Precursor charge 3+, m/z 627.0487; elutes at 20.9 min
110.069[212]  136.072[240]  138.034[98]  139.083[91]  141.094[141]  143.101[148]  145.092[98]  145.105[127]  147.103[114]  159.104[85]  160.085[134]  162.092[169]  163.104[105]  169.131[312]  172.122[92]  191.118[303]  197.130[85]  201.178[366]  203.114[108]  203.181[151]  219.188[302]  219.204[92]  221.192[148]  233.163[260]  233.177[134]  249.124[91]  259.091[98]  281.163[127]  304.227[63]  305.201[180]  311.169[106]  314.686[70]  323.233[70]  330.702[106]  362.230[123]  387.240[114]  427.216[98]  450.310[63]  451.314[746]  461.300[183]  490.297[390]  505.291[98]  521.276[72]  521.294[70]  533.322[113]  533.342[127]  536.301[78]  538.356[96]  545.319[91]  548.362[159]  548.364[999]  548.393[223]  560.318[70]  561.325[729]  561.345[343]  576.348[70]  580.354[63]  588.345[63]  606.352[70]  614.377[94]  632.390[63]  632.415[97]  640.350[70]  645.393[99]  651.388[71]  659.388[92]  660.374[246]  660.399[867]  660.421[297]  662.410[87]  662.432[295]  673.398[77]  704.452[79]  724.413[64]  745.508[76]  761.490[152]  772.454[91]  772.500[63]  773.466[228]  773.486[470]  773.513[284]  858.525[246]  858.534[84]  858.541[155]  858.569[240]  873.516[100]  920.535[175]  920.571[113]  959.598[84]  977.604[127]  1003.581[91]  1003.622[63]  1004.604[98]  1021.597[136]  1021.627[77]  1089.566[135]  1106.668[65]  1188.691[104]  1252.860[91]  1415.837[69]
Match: (+304.21)-GQAVIFTPVNPK(+304.21)
Reliability: 0.99
PTMs: an iTRAQ 8-plex tag on the N-terminus and an iTRAQ 8-plex tag on K12 | Precursor mass error: +2.9 ppm | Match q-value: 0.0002
Fragment matches: 311.169: int. PVN; 362.230: b1; 451.314: y1; 490.297: b2; 533.342: a3; 545.319: y7-NH3^2; 548.364: y2; 561.325: b3; 645.393: y3-NH3; 651.388: y9-NH3^2; 660.399: b4; 662.410: y3; 761.490: y4; 773.486: b5; 858.534: y5; 920.535: b6; 959.598: y6; 1003.581: b7-H2O; 1021.597: b7; 1106.668: y7

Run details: The analysed material came from Arachis hypogaea. Conditions of this sample: run type: fraction series; material: shell; extract: high-pH reversed-phase peptide fraction; itraq channels: mixed treatment conditions. Proteins were cut into peptides with trypsin. The instrument in this experiment was TripleTOF 5600.